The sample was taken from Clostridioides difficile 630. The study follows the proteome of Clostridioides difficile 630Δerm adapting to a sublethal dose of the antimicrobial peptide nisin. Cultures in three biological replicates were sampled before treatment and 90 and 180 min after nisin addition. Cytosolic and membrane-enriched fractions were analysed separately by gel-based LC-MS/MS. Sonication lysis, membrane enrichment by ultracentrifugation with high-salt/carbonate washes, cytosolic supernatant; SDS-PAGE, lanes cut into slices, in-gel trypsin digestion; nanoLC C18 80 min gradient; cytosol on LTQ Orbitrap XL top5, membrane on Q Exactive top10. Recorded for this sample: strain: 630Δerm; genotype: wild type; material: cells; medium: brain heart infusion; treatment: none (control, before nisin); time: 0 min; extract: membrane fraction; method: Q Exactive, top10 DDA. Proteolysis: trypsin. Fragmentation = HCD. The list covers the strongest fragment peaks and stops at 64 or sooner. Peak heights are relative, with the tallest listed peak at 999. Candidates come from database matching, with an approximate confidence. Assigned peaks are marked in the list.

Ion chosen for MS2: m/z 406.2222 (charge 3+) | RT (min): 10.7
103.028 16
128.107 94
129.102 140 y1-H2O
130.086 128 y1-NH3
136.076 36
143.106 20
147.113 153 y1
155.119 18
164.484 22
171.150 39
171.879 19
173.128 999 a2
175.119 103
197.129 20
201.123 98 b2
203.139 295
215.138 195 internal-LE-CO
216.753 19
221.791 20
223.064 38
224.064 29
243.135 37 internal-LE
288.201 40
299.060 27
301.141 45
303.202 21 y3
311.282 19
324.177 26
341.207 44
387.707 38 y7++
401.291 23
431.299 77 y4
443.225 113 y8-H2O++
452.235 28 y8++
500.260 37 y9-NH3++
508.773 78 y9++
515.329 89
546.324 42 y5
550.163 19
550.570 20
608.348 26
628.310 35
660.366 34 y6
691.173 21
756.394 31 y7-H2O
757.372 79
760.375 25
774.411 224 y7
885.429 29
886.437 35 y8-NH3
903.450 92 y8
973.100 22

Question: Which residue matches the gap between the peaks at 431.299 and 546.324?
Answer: They sit 115.025 apart, and that matches aspartate (D) (residue mass 115.027).

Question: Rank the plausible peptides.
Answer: SILENNDKGVK
How sure: confident, 99%